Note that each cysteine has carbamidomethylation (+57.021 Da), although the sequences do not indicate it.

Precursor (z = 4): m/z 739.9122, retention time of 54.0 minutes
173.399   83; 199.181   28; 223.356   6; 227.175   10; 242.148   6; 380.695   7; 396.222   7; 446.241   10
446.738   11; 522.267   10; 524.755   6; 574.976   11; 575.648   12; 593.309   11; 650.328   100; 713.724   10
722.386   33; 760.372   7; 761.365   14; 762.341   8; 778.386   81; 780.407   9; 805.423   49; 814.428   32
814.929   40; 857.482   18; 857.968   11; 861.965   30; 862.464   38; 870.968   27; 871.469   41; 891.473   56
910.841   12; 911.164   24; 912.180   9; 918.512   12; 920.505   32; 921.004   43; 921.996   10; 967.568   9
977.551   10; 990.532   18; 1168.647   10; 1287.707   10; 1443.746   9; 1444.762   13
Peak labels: 522.267 = y4; 593.309 = y5; 650.328 = y6; 778.386 = y7; 891.473 = y8; 446.241 = y8++; 990.532 = y9; 1287.707 = y12; 910.841 = y27+++; 227.175 = b2; 760.372 = y7-H2O; 761.365 = y7-NH3; 380.695 = y7-H2O++; 918.512 = b19-H2O++; 199.181 = a2; 396.222 = internal PGAGI
Best hit: ILPGAGIAAVIAHLEQDPSLVIQGAEAFR
Certainty: strong
Chemical formula: C134H218N36O39
Calculated mass: 2955.6182 Da
Error: +0.5 ppm
Matched intensity: 38%
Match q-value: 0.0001
Precursor neutral mass: 2955.620 Da
Stretches of unproven order: P3-D17, P18-L20, E26-R29

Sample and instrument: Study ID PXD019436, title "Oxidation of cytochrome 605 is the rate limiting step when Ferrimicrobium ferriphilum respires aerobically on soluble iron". Sample organism: Ferrimicrobium acidiphilum DSM 19497. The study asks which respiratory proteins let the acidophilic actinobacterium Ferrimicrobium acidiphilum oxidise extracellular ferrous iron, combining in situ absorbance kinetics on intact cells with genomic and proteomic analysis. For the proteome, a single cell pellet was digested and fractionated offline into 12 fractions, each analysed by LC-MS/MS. Sample details: run type: fraction series; strain: DSM 19497; material: cells; fraction: basic reverse phase fraction 05. The proteins had been digested by trypsin. Acquisition: HCD on Orbitrap Fusion.